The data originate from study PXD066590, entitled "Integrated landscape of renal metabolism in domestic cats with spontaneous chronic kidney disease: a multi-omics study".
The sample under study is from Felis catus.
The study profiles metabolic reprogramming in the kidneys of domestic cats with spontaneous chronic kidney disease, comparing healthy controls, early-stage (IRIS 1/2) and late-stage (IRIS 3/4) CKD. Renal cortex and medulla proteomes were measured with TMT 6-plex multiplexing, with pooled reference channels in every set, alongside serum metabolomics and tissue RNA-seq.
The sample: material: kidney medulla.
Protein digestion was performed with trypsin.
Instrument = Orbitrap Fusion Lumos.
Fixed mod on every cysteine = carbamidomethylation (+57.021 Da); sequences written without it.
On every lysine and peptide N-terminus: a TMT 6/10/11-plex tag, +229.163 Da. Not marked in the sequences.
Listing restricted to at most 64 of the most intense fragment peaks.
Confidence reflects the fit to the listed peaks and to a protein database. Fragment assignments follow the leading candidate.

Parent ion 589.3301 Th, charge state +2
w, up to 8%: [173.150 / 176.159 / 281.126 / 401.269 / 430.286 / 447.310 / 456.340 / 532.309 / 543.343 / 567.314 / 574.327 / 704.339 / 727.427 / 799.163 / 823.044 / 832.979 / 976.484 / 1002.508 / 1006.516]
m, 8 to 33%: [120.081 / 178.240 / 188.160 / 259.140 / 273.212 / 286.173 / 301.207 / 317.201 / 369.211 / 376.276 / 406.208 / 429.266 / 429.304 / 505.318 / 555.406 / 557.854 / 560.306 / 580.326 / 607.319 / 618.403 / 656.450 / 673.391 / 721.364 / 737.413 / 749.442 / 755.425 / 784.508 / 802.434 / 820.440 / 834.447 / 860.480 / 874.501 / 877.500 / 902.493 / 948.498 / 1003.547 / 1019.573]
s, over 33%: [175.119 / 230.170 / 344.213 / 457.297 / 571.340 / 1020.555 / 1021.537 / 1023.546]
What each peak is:
  120.08 imm(F)
  175.12 y1
  230.17 cleaved tag
  259.14 y2-17
  344.21 b1
  406.21 y3-17
  429.30 a2
  457.30 b2
  543.34 a3
  571.34 b3
  580.33 prec-18^2
  607.32 y5
  704.34 y6-17
  721.36 y6
  727.43 a5
  737.41 b5-18
  755.43 b5
  834.45 y7
  874.50 a6
  902.49 b6
  1003.55 b7
Putative IDs: {"NINPSFTR": "99%"}
Calculated mass: 1176.6454 Da | Explained intensity: 44% | Cleavages seen: 6 of 7 | Measured neutral mass: 1176.646 Da